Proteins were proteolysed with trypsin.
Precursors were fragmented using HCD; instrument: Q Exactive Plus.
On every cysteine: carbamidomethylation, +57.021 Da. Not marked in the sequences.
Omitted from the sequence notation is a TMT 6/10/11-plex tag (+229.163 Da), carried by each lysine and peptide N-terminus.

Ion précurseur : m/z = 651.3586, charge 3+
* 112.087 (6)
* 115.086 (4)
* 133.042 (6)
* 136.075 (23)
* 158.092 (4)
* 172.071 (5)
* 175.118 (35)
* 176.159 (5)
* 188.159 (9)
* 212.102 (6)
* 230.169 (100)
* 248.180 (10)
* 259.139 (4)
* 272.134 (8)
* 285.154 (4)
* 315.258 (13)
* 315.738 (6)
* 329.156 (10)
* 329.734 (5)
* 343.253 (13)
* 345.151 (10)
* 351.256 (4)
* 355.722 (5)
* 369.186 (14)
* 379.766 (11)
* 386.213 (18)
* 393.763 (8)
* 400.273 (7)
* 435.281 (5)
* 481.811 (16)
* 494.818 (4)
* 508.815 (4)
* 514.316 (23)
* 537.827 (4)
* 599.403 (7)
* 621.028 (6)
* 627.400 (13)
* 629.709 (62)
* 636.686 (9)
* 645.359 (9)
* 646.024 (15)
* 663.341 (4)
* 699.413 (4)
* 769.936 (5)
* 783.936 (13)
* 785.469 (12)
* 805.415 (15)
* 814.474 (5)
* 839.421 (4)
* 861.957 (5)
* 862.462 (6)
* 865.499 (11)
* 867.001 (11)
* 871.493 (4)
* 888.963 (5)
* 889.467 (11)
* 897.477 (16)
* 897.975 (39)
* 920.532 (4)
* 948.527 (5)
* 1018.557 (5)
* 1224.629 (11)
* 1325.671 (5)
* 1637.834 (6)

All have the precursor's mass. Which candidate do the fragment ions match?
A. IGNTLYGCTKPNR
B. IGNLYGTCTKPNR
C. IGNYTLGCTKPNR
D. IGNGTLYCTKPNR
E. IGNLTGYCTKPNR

E, i.e. IGNLTGYCTKPNR. Matches (b and y ions) = 9 for A, 11 for B, 8 for C, 9 for D and 13 for E.

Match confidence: 99%
Ions assigned:
- 112.087: Imm-R-17
- 133.042: Imm-C(cam)
- 136.075: Imm-Y
- 158.092: y1-17
- 175.118: y1
- 230.169: intact tag
- 272.134: y2-17
- 285.154: internal-GNL
- 315.258: a1
- 343.253: b1
- 369.186: y3-17
- 386.213: y3
- 400.273: b2
- 514.316: b3
- 599.403: a4
- 627.400: b4
- 645.359: p-18(3+)
- 663.341: y9(2+)
- 783.936: b10(2+)
- 785.469: b6
- 805.415: y12(2+)
- 920.532: a7
- 948.527: b7
- 1224.629: y8
- 1325.671: y9